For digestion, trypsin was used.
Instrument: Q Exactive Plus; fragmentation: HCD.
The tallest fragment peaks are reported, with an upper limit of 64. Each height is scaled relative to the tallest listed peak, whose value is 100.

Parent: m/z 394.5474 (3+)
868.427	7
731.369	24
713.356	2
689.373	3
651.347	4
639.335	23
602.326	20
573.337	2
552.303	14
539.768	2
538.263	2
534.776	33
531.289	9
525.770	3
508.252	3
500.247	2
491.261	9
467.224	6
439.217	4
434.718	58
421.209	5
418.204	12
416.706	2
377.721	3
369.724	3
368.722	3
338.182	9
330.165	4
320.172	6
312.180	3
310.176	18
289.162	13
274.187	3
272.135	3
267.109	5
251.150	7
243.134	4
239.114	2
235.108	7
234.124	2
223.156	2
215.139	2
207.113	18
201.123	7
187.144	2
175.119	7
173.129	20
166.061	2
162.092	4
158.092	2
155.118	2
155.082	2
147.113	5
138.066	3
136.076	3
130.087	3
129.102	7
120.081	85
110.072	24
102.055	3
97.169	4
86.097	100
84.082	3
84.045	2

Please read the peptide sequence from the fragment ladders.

At charge 3+, a precursor m/z of 394.5474 gives a neutral mass of 1180.620 Da.

y ladder as read from the C-terminus, with water plus a proton (19.018) as the base:
y1 175.119: +156.101 = R
y2 289.162: +114.043 = N
y3 418.204: +129.042 = E
y4 531.289: +113.085 = L/I
y5 602.326: +71.037 = A
y6 731.369: +129.043 = E
y7 868.427: +137.058 = H
Difference between MH+ and the last y ion: 313.20 = a stretch of undetermined residues

The b-ion series, read from the N-terminus, with a start of 1.007 (one proton):
b2 201.123: +200.116 = possibly L/I + S, or T + V
b? 651.347: +450.224 = a stretch of undetermined residues

Across the two ladders, b 201.123 to the complement of y 868.427: 113.08 = L/I

The steps fix (200.116 Da)LHEALENR, where a mass stands for residues that they leave open. L is written for L/I.

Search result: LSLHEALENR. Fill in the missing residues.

The gap of 200.116 is LS, calculated 200.116.
Whole peptide: calculated 1180.620 Da, measured 1180.620.

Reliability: 0.99
Annotated peaks: 175.119 y1, 289.162 y2, 418.204 y3, 531.289 y4, 602.326 y5, 731.369 y6, 868.427 y7, 434.718 y7++, 491.261 y8++, 534.776 y9++, 201.123 b2, 651.347 b6, 158.092 y1-NH3, 272.135 y2-NH3, 713.356 y6-H2O, 525.770 y9-H2O++, 173.129 a2, 215.139 LE-CO internal, 223.156 LH-CO internal, 239.114 HE-CO internal, 243.134 LE internal, 251.150 LH internal, 267.109 HE internal, 320.172 SLH-H2O internal, 338.182 SLH internal, 467.224 SLHE internal, 84.045 imm. E-H2O, 86.097 imm. L/I, 102.055 imm. E, 110.072 imm. H